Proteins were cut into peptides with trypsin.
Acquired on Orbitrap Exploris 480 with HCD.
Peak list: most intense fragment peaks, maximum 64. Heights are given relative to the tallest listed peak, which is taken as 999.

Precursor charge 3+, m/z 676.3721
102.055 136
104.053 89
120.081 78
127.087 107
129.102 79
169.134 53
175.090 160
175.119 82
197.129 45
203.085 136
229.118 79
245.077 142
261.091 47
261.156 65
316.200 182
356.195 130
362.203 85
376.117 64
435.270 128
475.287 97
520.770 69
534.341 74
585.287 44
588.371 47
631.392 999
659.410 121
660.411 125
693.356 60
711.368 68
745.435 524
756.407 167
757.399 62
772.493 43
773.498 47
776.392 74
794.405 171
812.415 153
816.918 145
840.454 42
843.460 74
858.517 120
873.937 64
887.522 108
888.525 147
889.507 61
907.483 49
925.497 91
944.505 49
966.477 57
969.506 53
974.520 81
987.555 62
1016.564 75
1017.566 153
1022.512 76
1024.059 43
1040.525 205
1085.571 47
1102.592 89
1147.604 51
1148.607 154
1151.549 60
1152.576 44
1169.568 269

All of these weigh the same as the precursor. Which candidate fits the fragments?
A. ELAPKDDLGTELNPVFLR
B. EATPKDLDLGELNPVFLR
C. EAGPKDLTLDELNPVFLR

EAGPKDLTLDELNPVFLR, option C. Matched b and y ion counts: 12 for A, 12 for B and 16 for C.

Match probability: 90%
Assignments:
  102.055 a1
  120.081 immonium F
  169.134 internal PV-28
  175.119 y1
  197.129 internal PV
  229.118 internal DL
  245.077 internal DE
  316.200 y5^2+
  435.270 y3
  520.770 b10^2+
  534.341 y4
  585.287 b11^2+
  631.392 y5
  693.356 b7-18
  711.368 b7
  745.435 y6
  794.405 b8-18
  812.415 b8
  858.517 y7
  907.483 b9-18
  925.497 b9
  987.555 y8
  1022.512 b10-18
  1040.525 b10
  1085.571 y9-17
  1102.592 y9
  1151.549 b11-18
  1169.568 b11
Further peaks fit a co-eluting peptide: AMMEDIAILTGGK [z=2] - b2 203.085, y3 261.156, y4 362.203, y5 475.287, y6 588.371, y7 659.410, y8 772.493, y9 887.522, y10 1016.564, y11 1147.604